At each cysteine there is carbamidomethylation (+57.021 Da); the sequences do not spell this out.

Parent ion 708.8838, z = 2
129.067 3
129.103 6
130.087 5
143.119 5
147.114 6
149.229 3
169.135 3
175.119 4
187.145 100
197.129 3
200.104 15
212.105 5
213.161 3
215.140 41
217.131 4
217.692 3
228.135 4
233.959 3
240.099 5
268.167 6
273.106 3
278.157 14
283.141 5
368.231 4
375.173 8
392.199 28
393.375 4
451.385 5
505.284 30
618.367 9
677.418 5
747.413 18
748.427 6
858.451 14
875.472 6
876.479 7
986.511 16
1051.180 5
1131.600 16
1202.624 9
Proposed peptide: TLAGAQQELLNMK
Assignment confidence: 0.99
PTMs: none | Elemental formula: C60H105N17O20S | Calculated mass: 1415.7442 Da | Error: +6.2 ppm | Share of listed intensity explained: 81% | Taxon: Homo sapiens | Measured neutral mass: 1415.753 Da
Annotated peaks: 129.067 AG internal | 129.103 y1-H2O | 130.087 y1-NH3 | 147.114 y1 | 187.145 a2 | 197.129 b2-H2O | 200.104 AQ internal | 215.140 b2 | 228.135 LN internal | 268.167 b3-H2O | 278.157 y2 | 375.173 y3-NH3 | 392.199 y3 | 505.284 y4 | 618.367 y5 | 747.413 y6 | 858.451 y7-NH3 | 875.472 y7 | 986.511 y8-NH3 | 1131.600 y10 | 1202.624 y11

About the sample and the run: The origin of the sample is Homo sapiens. Tandem mass spectra were obtained by HCD.